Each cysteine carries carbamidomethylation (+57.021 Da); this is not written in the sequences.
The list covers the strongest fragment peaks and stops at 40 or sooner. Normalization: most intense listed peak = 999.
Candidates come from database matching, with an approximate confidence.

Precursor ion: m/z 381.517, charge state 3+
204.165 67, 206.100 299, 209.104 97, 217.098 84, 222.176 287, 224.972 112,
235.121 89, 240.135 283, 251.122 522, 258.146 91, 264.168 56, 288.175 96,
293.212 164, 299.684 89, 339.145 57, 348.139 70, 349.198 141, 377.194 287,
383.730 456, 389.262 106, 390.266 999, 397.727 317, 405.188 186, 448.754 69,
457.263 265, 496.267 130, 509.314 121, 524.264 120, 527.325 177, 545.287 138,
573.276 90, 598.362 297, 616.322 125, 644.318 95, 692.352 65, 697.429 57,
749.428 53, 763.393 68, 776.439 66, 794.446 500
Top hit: MFS[+79.9663]VAHPAAK[+4.0251]
Certainty: 99%
Mods: phosphorylation on S3 and a SILAC label on K10 | Calculated mass: 1141.5293 Da | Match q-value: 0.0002 | Protein match: Rho family-interacting cell polarization regulator 1 (RIPOR1, Q6ZS17) | Organism: Homo sapiens | Precursor neutral mass: 1141.529 Da
Peaks accounted for:
ion	m/z
y2-18	204.17
int(AH)	209.10
y2	222.18
int(HP)	235.12
int(PAA)	240.14
a2	251.12
y5^2	264.17
y3	293.21
y6^2	299.68
b3-98	348.14
int(AHPA)	377.19
y8-98^2	383.73
y4	390.27
y9-98^2	457.26
y5	527.33
y6	598.36
y7	697.43

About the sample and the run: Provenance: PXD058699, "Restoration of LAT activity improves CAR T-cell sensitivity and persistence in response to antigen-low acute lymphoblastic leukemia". The sample was sourced from Homo sapiens. Recorded for this sample: strain: Jurkat (CD22BBz CAR clone) co-incubated with NALM6; material: cells; time: 15 min co-incubation; extract: phosphopeptides (TiO2 and Fe-NTA enrichment); fraction: high pH fraction 6. The protease used was trypsin. The fragmentation method was HCD, and the measurements were made on Q Exactive HF-X.